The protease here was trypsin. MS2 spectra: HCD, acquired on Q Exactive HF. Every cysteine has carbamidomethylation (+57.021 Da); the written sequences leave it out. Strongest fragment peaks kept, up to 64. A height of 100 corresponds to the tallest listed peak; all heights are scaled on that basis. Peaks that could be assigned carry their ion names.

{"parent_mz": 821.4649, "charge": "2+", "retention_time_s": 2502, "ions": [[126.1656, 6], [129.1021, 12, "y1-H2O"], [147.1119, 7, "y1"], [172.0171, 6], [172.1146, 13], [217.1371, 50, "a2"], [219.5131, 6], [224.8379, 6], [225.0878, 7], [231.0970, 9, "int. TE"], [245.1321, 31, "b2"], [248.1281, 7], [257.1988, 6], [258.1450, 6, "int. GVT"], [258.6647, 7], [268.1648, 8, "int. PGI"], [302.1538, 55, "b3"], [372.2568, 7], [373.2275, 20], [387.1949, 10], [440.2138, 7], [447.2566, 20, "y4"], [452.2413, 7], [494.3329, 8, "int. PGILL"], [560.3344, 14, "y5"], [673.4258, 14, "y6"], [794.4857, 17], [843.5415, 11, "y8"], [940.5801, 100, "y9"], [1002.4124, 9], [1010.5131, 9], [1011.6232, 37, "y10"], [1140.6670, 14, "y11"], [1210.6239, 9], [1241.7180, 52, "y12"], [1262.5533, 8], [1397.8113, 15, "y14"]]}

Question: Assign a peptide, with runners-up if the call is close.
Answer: MLGVTEAPGILLSNVK [99%]

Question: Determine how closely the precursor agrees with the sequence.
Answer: The theoretical value, m/z 821.4658, yields a relative error of -1.1 ppm.

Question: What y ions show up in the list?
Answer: y1, y4, y5, y6, y8, y9, y10, y11, y12 and y14.